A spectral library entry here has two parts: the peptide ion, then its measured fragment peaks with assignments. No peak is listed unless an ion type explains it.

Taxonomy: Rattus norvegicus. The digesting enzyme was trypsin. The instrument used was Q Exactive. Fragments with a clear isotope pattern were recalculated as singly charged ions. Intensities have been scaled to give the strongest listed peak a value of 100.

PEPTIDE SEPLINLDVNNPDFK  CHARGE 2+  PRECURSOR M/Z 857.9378
> [120.081, 45%] (F immonium)
> [129.102, 28%] (y1-H2O)
> [130.086, 10%] (y1-NH3)
> [147.113, 14%] (y1)
> [183.149, 89%] (internal-PL-CO)
> [189.087, 22%] (a2)
> [200.139, 9%] (internal-IN-CO)
> [211.144, 100%] (internal-PL)
> [213.087, 12%] (internal-PD)
> [217.082, 20%] (b2)
> [228.134, 28%] (internal-IN)
> [294.181, 40%] (y2)
> [314.134, 25%] (b3)
> [324.227, 19%] (internal-PLI)
> [399.224, 13%] (a4)
> [409.208, 15%] (y3)
> [427.218, 21%] (b4)
> [438.270, 18%] (internal-PLIN)
> [488.246, 9%] (y4-H2O)
> [506.261, 80%] (y4)
> [620.304, 20%] (y5)
> [666.382, 9%] (internal-PLINLD)
> [717.313, 9%] (y6-NH3)
> [734.341, 30%] (y6)
> [948.436, 46%] (y8)
> [1061.523, 30%] (y9)
> [1175.571, 80%] (y10)
> [1498.800, 17%] (y13)
How sure: 0.99